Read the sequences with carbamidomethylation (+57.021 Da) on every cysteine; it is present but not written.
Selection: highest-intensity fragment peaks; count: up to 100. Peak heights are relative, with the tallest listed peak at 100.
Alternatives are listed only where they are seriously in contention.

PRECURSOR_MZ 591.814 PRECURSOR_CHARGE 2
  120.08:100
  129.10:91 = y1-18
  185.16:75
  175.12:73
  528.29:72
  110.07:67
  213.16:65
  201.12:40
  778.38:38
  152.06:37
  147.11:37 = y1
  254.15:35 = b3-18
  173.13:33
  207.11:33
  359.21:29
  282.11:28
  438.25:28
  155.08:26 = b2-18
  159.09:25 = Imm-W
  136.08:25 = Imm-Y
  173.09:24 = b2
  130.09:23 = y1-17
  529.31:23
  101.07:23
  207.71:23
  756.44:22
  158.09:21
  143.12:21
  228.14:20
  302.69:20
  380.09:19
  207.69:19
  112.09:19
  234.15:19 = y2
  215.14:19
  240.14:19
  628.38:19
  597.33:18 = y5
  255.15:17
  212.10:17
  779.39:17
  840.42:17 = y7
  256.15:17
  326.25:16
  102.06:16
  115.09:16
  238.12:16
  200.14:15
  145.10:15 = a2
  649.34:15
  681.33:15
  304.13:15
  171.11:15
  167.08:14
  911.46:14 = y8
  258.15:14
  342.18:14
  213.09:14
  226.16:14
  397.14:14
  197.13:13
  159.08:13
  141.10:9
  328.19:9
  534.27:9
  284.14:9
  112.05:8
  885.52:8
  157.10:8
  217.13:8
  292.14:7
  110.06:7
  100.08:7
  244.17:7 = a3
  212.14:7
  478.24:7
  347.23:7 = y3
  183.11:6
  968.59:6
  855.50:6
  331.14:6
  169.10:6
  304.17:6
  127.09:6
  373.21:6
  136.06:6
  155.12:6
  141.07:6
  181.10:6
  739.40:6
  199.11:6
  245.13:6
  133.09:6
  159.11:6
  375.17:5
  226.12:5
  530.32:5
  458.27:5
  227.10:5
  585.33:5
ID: ATVAGWSYLSK
Assignment confidence: 99%
Modified residues: none | Chemical formula: C55H83N13O16 | Intensity explained: 20% | Cleavages seen: 7 of 10 | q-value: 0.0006 | From protein: Eukaryotic translation initiation factor 3 subunit I (tif-34, Q7RXH4) | Observed mass: 1181.613 Da | Order not fixed by the main ion series: A1-T2, G5-W6, S7-Y8

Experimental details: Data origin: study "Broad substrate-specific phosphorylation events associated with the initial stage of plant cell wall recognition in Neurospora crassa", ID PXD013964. This one is from Neurospora crassa. Proteolysis: trypsin. Which instrument? Q Exactive.